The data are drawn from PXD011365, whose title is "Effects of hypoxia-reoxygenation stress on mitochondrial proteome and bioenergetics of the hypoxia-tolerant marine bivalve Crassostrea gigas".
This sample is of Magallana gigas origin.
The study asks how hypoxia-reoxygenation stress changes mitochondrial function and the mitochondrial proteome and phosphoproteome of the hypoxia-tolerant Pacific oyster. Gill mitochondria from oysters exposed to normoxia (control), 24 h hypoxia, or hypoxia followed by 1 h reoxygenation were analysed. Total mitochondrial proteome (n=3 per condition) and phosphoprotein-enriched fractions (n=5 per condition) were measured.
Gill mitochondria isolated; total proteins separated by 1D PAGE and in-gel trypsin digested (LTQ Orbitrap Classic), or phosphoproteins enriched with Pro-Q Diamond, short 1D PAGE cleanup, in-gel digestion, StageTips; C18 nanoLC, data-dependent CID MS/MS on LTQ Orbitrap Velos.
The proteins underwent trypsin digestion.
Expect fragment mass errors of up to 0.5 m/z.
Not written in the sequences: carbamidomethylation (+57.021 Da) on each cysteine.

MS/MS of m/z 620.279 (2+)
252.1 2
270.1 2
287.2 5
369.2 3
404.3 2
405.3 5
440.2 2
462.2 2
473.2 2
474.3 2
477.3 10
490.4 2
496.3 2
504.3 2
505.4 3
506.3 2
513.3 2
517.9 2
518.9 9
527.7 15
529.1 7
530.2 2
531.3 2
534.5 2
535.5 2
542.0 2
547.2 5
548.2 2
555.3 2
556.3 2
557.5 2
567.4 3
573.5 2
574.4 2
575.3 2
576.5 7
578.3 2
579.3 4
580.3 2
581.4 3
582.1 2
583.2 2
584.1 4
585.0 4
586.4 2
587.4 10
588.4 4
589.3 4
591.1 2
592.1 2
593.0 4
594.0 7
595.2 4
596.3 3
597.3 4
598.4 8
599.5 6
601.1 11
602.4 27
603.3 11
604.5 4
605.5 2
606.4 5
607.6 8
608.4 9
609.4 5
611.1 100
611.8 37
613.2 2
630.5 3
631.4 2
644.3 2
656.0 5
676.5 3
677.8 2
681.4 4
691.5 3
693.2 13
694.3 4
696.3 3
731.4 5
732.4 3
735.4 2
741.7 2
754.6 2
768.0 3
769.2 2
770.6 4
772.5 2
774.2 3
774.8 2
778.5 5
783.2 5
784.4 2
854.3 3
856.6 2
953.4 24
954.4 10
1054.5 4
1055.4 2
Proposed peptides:
1) GQTPYPGMM(ox)NK | 55%
2) GQTPYPGM(ox)MNK | 45%
Precursor neutral mass: 1238.543 Da
What each peak is for the first candidate: 287.2 = b3, 477.3 = y8++, 518.9 = y9-H2O++, 527.7 = y9++, 529.1 = b5-H2O, 547.2 = b5, 548.2 = b5 isotope, 611.1 = parent-H2O++, 693.2 = y6, 694.3 = y6 isotope, 953.4 = y8, 954.4 = y8 isotope, 1054.5 = y9, 1055.4 = y9 isotope